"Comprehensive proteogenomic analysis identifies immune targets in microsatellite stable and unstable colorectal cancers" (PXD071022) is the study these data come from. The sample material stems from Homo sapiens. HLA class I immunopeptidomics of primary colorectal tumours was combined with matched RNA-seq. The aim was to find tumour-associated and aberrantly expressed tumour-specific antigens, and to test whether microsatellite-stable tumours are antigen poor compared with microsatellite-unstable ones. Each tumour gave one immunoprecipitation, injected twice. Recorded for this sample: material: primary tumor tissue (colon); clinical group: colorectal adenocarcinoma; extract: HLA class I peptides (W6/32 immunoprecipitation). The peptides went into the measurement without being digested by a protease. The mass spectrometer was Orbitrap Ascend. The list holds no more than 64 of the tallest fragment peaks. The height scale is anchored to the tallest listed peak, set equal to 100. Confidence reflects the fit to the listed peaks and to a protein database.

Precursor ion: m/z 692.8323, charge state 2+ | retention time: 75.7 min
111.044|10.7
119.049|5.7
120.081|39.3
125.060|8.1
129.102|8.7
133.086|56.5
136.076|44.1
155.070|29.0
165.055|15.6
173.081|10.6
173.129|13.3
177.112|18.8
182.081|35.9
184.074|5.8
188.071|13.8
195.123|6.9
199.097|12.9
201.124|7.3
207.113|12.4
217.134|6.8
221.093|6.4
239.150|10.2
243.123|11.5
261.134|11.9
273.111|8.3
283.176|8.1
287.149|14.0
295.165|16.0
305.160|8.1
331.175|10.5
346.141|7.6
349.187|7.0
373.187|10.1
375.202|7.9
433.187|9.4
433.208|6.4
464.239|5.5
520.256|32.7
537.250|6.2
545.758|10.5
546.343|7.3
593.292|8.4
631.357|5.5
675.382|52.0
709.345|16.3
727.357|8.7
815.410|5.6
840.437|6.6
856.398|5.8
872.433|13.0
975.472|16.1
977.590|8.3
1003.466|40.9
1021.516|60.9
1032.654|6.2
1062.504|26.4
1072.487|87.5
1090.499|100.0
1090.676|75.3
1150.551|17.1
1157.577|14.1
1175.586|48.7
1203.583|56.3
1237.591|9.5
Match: FSEPRPTGMSLY (99%)
Chemical formula: C62H93N15O19S | Cleavages seen: 8 of 11 | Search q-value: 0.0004 | Protein: Coiled-coil domain-containing protein 117 (CCDC117, Q8IWD4) | Species: Homo sapiens | Neutral mass: 1383.650 Da | Order not shown by the fragments: P4-T7
Assignments: {"182.081": "y1", "295.165": "y2", "1021.516": "y9", "1150.551": "y10", "1237.591": "y11", "815.410": "b7", "872.433": "b8", "1003.466": "b9", "1090.499": "b10", "545.758": "b10^2+", "1203.583": "b11", "346.141": "b3-H2O", "1072.487": "b10-H2O", "593.292": "b11-H2O^2+", "207.113": "a2", "975.472": "a9", "1062.504": "a10", "1175.586": "a11", "173.129": "int. SL-CO", "201.124": "int. SL", "120.081": "imm. F", "136.076": "imm. Y"}